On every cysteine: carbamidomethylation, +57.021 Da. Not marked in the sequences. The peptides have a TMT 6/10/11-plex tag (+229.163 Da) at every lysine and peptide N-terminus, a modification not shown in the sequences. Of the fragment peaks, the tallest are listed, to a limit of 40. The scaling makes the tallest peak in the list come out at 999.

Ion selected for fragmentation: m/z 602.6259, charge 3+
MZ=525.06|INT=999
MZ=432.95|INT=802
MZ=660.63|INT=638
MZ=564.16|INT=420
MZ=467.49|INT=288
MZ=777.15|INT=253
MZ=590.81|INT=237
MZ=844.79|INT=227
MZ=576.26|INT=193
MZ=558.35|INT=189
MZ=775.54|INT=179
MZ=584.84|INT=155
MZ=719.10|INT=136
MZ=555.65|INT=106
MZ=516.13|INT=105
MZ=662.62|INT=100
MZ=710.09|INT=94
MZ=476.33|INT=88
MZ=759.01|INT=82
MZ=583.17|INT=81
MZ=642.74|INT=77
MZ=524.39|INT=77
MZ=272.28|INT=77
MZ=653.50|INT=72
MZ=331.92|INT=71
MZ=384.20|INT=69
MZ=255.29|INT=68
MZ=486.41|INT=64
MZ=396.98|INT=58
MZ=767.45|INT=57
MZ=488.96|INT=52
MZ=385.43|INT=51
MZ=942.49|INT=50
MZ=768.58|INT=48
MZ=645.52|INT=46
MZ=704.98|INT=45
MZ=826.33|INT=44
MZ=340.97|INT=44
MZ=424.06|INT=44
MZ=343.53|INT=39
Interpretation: LYRSDS(+79.97)DSSTLPR
Estimated confidence: 95%
Chemical formula: C70[13C]4H122N20[15N]O29P
Explained intensity: 57%
Cleavages seen: 7 of 12
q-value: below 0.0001
Species: Homo sapiens
Precursor neutral mass: 1804.856 Da
Order not shown by the fragments: Y2-R3, S4-D5, T10-L11, P12-R13
Assignments: 255.29 is y2-NH3, 272.28 is y2, 331.92 is b3²⁺, 343.53 is b1, 432.95 is b5²⁺, 467.49 is b6-H3PO4²⁺, 486.41 is y4, 525.06 is b7-H3PO4²⁺, 645.52 is b3-NH3, 660.63 is y6, 662.62 is b3 or b10-H3PO4²⁺, 719.10 is b11-H3PO4²⁺, 759.01 is b11-H2O²⁺, 767.45 is b12-H3PO4²⁺, 775.54 is y7, 942.49 is y8

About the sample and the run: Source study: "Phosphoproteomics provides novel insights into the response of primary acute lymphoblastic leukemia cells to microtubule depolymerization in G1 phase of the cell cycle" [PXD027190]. Sample from Homo sapiens. Digested with trypsin. MS/MS acquired on Orbitrap Fusion Lumos. Expect fragment mass errors of up to 0.5 m/z.